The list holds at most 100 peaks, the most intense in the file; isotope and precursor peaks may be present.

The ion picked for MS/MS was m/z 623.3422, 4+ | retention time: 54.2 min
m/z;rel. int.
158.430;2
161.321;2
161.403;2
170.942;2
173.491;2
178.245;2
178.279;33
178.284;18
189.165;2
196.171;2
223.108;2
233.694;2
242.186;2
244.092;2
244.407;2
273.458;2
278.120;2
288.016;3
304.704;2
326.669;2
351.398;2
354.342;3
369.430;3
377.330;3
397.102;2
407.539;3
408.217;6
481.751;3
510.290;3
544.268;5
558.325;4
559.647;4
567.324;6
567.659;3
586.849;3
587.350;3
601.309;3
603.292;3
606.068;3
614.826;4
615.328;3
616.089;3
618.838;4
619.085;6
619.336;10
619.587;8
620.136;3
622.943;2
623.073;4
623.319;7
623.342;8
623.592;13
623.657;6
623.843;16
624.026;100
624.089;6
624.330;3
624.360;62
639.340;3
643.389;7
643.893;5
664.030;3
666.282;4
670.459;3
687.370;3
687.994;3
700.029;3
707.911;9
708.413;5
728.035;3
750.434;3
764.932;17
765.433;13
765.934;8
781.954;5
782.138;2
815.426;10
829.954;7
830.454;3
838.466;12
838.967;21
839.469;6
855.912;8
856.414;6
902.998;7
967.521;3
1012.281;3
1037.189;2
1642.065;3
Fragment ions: 242.186 b2, 408.217 b7^2+, 481.751 b8^2+, 510.290 y13^3+, 558.325 b5, 586.849 y10^2+, 587.350 y10^2+ isotope, 603.292 b10^2+, 618.838 precursor-H2O^4+, 619.085 precursor-NH3^4+, 619.336 precursor-NH3^4+ isotope, 619.587 precursor-NH3^4+ 2nd isotope, 623.342 precursor^4+, 623.592 precursor^4+ isotope, 623.843 precursor^4+ 2nd isotope, 624.089 precursor^4+ 3rd isotope, 643.389 y11^2+, 643.893 y11^2+ isotope, 687.370 b6, 707.911 y12^2+, 708.413 y12^2+ isotope, 764.932 y13^2+, 765.433 y13^2+ isotope, 765.934 y13^2+ 2nd isotope, 815.426 b7, 829.954 y14-NH3^2+, 830.454 y14-NH3^2+ isotope, 838.466 y14^2+, 838.967 y14^2+ isotope, 839.469 y14^2+ 2nd isotope
Suggested sequence: KITTNEQFNELIQSDKEIIVK, probable, 90%
Modified residues: none | Formula: C110H184N28O37 | Mass error: +0.8 ppm | Intensity explained: 37% | Backbone bonds with an ion: 8 of 20 | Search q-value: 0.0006

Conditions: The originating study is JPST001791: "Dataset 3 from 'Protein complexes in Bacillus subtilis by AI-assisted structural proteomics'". Species: Bacillus subtilis subsp. subtilis str. 168. Conditions of this sample: strain: 168; material: cells, soluble proteome; treatment: in-cell crosslinking with DSSO; extract: crosslinked peptides enriched by cation exchange and size exclusion chromatography. The proteins were cleaved with trypsin. Recorded on Orbitrap Fusion Lumos.